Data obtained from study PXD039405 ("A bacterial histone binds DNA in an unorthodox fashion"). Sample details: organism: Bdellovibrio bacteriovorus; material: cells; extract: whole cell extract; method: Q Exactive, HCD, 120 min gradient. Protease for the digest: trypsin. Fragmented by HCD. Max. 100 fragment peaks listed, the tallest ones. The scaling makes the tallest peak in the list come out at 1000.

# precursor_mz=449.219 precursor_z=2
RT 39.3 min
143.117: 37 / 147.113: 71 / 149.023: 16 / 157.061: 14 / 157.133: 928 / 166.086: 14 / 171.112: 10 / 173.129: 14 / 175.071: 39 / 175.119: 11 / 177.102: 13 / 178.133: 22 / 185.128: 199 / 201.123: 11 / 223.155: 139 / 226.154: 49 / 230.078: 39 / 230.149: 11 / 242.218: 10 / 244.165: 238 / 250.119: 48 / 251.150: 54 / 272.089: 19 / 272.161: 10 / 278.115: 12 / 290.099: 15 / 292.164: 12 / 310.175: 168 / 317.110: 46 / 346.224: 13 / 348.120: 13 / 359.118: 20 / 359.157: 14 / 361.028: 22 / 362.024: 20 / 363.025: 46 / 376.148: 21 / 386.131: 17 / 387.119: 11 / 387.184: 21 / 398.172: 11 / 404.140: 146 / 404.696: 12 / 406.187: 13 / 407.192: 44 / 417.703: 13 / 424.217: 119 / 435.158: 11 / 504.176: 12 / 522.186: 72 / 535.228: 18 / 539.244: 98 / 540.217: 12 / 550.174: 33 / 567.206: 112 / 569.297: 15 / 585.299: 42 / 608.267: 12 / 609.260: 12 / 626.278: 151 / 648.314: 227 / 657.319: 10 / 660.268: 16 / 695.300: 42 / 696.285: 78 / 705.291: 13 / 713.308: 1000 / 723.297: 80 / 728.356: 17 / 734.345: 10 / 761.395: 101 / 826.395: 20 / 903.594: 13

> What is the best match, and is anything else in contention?
ALSSDNYK (confident, 99%)

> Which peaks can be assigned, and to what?
713.308: y6+, 157.133: a2+, 244.165: a3+, 185.128: b2+, 310.175: y2+, 626.278: y5+, 404.140: SSDN internal, 424.217: y3+, 539.244: y4+, 696.285: y6-NH3+, 147.113: y1+, 250.119: NY-CO internal, 317.110: SDN internal, 407.192: y3-NH3+, 695.300: y6-H2O+, 230.078: DN internal, 175.071: SS internal, 826.395: y7+, 272.089: SSD-H2O internal, 290.099: SSD internal, 173.129: LS-CO internal, 157.061: SS-H2O internal, 292.164: y2-H2O+, 608.267: y5-H2O+, 278.115: NY internal, 404.696: y7-H2O++, 201.123: LS internal, 272.161: b3+

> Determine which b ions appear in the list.
b2 and b3.

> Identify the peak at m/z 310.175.
The signal at m/z 310.175 is annotated y2+: the last 2 residues (YK), charge 1+.